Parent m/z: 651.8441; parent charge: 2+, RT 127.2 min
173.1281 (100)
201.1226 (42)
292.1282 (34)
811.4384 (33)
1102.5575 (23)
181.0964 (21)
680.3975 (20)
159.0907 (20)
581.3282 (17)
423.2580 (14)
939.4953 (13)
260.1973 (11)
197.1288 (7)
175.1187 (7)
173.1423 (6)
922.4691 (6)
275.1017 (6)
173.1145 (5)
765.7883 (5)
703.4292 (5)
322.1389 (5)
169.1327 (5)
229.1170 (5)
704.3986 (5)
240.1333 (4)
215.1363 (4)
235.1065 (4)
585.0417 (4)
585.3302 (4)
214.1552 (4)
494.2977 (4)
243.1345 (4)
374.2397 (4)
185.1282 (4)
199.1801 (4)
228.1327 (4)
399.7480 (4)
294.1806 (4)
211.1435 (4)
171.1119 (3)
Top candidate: TVYQMVSAYLK - 0.99
Molecular formula: C60H95N13O17S; Calculated mass: 1301.6690 Da; Error: +3.6 ppm; Measured neutral mass: 1301.674 Da; Residues the ladder does not order: T1-V2, L10-K11
Marked peaks:
a2 173.1281
b2 201.1226
AY internal 235.1065
y2 260.1973
YQ internal 292.1282
SAY internal 322.1389
y3 423.2580
y4 494.2977
y5 581.3282
y6 680.3975
y7 811.4384
y8-NH3 922.4691
y8 939.4953
y9 1102.5575

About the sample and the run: Digestion enzyme: trypsin. Instrument for these spectra: Q Exactive.